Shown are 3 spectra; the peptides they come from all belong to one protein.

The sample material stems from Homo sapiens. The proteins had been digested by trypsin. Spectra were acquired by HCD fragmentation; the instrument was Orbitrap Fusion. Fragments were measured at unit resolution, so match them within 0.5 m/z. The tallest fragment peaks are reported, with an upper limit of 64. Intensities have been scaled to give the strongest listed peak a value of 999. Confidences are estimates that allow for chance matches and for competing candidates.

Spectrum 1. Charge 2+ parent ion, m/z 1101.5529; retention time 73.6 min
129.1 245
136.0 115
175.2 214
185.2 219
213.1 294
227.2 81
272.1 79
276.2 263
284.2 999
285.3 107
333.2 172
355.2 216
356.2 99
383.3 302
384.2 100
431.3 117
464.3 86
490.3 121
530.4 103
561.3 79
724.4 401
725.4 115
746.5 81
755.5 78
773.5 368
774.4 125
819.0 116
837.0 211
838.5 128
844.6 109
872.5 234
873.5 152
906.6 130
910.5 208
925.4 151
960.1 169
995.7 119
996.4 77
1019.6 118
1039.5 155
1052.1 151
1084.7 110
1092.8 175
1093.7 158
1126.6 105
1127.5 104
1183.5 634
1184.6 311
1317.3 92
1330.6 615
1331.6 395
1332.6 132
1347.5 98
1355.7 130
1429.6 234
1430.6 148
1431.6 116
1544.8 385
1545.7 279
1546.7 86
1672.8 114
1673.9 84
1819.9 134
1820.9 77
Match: VIAVFKDVFGSNSNPYMGTR [99%]
Ions assigned: 284.2 [b3], 1183.5 [y11], 1330.6 [y12], 724.4 [y6], 1331.6 [y12 13C], 1544.8 [y14], 773.5 [b7], 1184.6 [y11 13C], 383.3 [b4], 213.1 [b2], 1545.7 [y14 13C], 276.2 [y2], 872.5 [b8], 1429.6 [y13], 185.2 [a2], 355.2 [a4], 175.2 [y1], 837.0 [y15 2+], 910.5 [y16 2+], 1092.8 [prec-H2O 2+], 333.2 [y3], 960.1 [y17 2+], 1039.5 [y9], 873.5 [b8 13C], 925.4 [y8], 1052.1 [y19 2+], 1430.6 [y13 13C], 1819.9 [y16], 838.5 [y7], 774.4 [b7 13C], 995.7 [y18 2+], 1019.6 [b9], 136.0 [imm Y], 725.4 [y6 13C], 1672.8 [y15], 844.6 [a8], 1126.6 [y10], 530.4 [b5], 384.2 [b4 13C], 464.3 [y4], 1673.9 [y15 13C], 755.5 [b7-H2O], 1820.9 [y16 13C]

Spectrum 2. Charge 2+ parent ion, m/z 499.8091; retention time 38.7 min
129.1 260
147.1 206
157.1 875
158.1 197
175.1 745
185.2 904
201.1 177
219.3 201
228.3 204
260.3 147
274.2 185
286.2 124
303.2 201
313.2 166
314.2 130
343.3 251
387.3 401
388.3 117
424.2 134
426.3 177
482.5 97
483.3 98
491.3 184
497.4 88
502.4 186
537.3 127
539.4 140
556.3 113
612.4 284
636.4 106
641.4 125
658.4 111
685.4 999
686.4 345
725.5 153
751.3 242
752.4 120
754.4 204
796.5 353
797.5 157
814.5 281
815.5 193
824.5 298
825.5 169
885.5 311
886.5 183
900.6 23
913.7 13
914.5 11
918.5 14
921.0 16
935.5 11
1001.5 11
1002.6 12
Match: LNLRDIVR [99%]
Ions assigned: 157.1 [y1-H2O], 175.1 [y1], 387.3 [y3], 885.5 [y7], 824.5 [b7], 612.4 [b5], 228.3 [b2], 502.4 [y4], 274.2 [y2], 886.5 [y7 13C], 825.5 [b7 13C], 313.2 [a3], 725.5 [b6], 388.3 [y3 13C], 658.4 [y5], 497.4 [b4]

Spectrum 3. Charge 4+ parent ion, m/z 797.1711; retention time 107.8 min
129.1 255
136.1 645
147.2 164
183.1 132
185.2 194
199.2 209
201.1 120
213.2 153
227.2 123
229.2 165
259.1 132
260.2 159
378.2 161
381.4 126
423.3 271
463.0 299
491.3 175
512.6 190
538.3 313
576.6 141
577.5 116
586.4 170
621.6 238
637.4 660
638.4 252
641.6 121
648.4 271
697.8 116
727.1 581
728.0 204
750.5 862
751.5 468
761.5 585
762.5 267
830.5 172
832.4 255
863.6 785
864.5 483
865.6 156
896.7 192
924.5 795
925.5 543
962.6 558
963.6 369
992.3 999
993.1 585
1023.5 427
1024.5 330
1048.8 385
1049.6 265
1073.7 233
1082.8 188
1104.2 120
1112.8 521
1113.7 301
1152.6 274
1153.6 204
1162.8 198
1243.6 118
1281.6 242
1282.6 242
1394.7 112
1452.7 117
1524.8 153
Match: NRFTELYVEELESKEDLQVLIVDYLK [99%]
Ions assigned: 992.3 [b16 2+], 750.5 [y6], 924.5 [b7], 863.6 [y7], 637.4 [y5], 136.1 [imm Y], 761.5 [b6], 962.6 [y8], 925.5 [b7 13C], 1112.8 [b18 2+], 864.5 [y7 13C], 751.5 [y6 13C], 1023.5 [b8], 1048.8 [b17 2+], 963.6 [y8 13C], 1024.5 [b8 13C], 538.3 [y4], 463.0 [b7 2+], 1152.6 [b9], 423.3 [y3], 648.4 [b5], 129.1 [y1-H2O], 832.4 [y14 2+], 638.4 [y5 13C], 1282.6 [b10 13C], 1281.6 [b10], 1153.6 [b9 13C], 896.7 [y15 2+], 512.6 [b8 2+], 491.3 [a4], 147.2 [y1], 260.2 [y2], 381.4 [b6 2+], 641.6 [b10 2+], 1394.7 [b11]

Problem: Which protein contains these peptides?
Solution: Midasin (MDN1, Q9NU22).